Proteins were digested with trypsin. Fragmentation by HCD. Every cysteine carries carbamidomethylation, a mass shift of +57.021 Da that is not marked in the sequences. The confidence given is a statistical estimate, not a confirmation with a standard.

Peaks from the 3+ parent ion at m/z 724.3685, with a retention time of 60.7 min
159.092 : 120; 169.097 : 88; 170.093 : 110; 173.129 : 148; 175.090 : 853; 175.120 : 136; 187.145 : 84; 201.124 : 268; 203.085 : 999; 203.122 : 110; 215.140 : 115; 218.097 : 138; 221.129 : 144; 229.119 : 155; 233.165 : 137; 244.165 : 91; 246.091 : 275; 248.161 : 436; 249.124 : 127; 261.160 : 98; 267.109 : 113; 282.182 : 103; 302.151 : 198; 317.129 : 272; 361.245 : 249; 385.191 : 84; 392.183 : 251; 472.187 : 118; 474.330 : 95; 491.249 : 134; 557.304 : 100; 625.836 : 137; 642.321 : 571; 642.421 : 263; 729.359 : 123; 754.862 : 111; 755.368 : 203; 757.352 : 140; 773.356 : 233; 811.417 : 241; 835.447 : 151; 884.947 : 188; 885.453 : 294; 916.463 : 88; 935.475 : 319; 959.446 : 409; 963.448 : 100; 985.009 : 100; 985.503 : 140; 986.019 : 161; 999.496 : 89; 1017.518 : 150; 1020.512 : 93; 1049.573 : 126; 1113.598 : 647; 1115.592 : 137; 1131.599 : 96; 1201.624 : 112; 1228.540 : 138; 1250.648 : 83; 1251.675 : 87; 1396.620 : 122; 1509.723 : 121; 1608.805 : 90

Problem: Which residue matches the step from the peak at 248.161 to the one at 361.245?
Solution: The gap comes to 113.084. The residue that fits is leucine or isoleucine (L/I), residue mass 113.084.

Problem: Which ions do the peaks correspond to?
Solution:
m/z 248.161: y(2) +TK
m/z 361.245: y(3) +L
m/z 474.330: y(4) +I
m/z 642.421: y(6) +PA
m/z 1113.598: y(10)
m/z 557.304: y(10)^2
m/z 1250.648: y(11) +H
m/z 625.836: y(11)^2
m/z 811.417: y(14)^2 +IEE
m/z 884.947: y(15)^2 +F
m/z 935.475: y(16)^2 +T
m/z 985.009: y(17)^2 +V
m/z 203.085: b(2) +AM
m/z 302.151: b(3) +V
m/z 385.191: b(4)-H2O
m/z 175.090: a(2)
m/z 169.097: int. PA
m/z 173.129: int. VT-CO
m/z 187.145: int. LT-CO
m/z 201.124: int. VT
m/z 215.140: int. LT
m/z 221.129: int. TF-CO
m/z 233.165: int. FI-CO
m/z 249.124: int. TF
m/z 261.160: int. FI
m/z 267.109: int. EH
m/z 282.182: int. PAI
m/z 472.187: int. PNEM
m/z 491.249: int. TFIE
m/z 885.453: y(15)^2 iso1
m/z 985.503: y(17)^2 iso1

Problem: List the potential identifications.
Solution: AMVTFIEEHPNEMPAILTK (99%)

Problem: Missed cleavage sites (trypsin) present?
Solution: Missed cleavages: none.

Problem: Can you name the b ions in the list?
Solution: b2 and b3.

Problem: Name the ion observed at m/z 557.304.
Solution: Ion: y(10)^2. m/z: 557.304. Corresponds to the last 10 residues (PNEMPAILTK), charge 2+.

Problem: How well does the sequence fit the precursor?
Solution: Expected m/z 724.3674; deviation +1.6 ppm.